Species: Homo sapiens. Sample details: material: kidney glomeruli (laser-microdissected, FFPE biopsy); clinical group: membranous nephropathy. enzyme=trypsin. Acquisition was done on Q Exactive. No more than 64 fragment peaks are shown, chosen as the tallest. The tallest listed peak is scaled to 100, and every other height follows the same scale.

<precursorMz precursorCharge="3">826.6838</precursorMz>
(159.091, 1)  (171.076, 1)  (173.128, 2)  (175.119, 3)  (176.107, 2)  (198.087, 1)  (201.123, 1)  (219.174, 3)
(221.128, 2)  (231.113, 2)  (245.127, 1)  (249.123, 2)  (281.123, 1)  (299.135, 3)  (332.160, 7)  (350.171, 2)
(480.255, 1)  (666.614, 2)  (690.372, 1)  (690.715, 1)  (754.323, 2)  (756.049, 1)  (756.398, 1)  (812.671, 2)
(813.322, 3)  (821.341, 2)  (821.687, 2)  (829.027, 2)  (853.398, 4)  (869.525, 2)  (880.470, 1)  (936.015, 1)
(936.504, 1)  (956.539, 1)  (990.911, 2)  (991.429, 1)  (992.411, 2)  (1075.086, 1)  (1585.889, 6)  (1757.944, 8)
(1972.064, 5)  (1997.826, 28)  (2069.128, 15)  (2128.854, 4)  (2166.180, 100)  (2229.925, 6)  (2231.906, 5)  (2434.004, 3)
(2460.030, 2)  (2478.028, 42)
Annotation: y1 +R 175.12, y4 +FAS 480.26, y6 +C(+57.02)N 754.32, y7 +V 853.40, y16 1997.83, y17 +M 2128.85, y18 +T 2229.93, b2 +FT 249.12, b3 +T 350.17, y2-NH3 245.13, y16-NH3 2+ 990.91, b2-H2O 231.11, b3-H2O 332.16, a2 221.13, precursor 2478.03
Call: FTTMPFLFC(+57.02)NVNDVC(+57.02)NFASR + a calcium ion in place of two protons (+37.947 Da) (site open)
Conf.: tentative